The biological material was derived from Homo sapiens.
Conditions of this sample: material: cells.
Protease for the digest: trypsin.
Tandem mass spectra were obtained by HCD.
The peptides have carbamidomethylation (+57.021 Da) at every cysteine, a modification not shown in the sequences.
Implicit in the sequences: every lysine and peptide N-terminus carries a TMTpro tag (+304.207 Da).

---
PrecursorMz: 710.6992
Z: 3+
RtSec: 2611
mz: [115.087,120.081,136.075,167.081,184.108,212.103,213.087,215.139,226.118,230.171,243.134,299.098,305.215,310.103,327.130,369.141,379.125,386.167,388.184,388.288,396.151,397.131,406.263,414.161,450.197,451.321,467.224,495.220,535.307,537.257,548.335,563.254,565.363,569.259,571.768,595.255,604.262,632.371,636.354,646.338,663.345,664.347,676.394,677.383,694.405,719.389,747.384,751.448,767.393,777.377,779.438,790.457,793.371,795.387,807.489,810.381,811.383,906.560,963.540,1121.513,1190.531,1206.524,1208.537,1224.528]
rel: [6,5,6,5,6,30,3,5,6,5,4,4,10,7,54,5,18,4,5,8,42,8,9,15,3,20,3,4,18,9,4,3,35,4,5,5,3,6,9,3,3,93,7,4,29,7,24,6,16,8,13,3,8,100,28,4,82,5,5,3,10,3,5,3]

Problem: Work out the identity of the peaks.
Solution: y1+ +K 451.32, y2+ +N 565.36, y3+ +E 694.41, y4+ +L 807.49, y5+ +V 906.56, b1+ +T 406.26, b2+ +E 535.31, b3+ +E 664.35, b4+ +M[+15.9949] 811.38, b8+ 1224.53, y2-NH3+ 548.34, y3-H2O+ 676.39, y3-NH3+ 677.38, y4-NH3+ 790.46, b3-H2O+ 646.34, b4-CH4SO+ 747.38, b4-H2O+ 793.37, b8-H2O+ 1206.52, a3+ 636.35, internal-PN-CO 184.11, internal-PN 212.10, internal-LE-CO 215.14, internal-LE 243.13, internal-PND 327.13, internal-PNDS 414.16, intact tag 305.22

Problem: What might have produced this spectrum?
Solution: TEEM[+15.9949]PNDSVLENK
Est. probability: 99%
Other contenders: none

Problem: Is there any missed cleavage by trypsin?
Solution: No, none.

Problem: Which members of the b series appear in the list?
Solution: b1, b2, b3, b4 and b8.

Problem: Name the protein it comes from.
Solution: Nuclear autoantigenic sperm protein (NASP, P49321), residues 490 to 502.